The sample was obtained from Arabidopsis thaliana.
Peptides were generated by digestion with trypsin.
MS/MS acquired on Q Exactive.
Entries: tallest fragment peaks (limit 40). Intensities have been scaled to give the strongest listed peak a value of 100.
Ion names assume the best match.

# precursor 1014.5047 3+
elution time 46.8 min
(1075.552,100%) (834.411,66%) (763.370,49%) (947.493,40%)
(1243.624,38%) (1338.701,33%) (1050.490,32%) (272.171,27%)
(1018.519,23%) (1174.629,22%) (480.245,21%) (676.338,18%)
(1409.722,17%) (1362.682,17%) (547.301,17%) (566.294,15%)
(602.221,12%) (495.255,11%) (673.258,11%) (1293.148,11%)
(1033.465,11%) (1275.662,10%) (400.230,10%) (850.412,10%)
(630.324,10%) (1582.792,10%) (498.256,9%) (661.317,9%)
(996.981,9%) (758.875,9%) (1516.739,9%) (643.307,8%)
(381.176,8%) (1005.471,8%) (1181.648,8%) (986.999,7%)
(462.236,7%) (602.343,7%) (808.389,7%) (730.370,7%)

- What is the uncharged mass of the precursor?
  From (m/z − 1.00728) × 3 we get 3040.492 Da.

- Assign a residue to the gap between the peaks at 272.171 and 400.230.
  Measured gap 128.059 versus residue mass 128.059: a match to glutamine (Q).

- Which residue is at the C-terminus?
  Residue: arginine (R).

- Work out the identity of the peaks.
  272.17,y2
400.23,y3
547.30,y4
676.34,y5
763.37,y6
834.41,y7
947.49,y8
1018.52,y9
1075.55,y10
1174.63,y11
1275.66,y12
1362.68,y13
1582.79,y15
498.26,b5
661.32,b6
808.39,b7
1050.49,b9
1516.74,b14
381.18,b4-H2O
480.25,b5-H2O
643.31,b6-H2O
1033.47,b9-NH3
630.32,int(PVNVGY)

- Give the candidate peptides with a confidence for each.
  EAPTVYFNQPVNVGYSTVGAIASEFQPR - 0.99

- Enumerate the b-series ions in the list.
  b5, b6, b7, b9 and b14.

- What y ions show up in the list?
  y2, y3, y4, y5, y6, y7, y8, y9, y10, y11, y12, y13 and y15.

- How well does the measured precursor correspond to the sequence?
  Compared with the calculated m/z (1014.5050), the error amounts to -0.3 ppm.

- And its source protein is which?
  Poly [ADP-ribose] polymerase (AT9943_LOCUS14638, A0A7G2EWU6), residues 928 to 955 (shared; other genes: 5).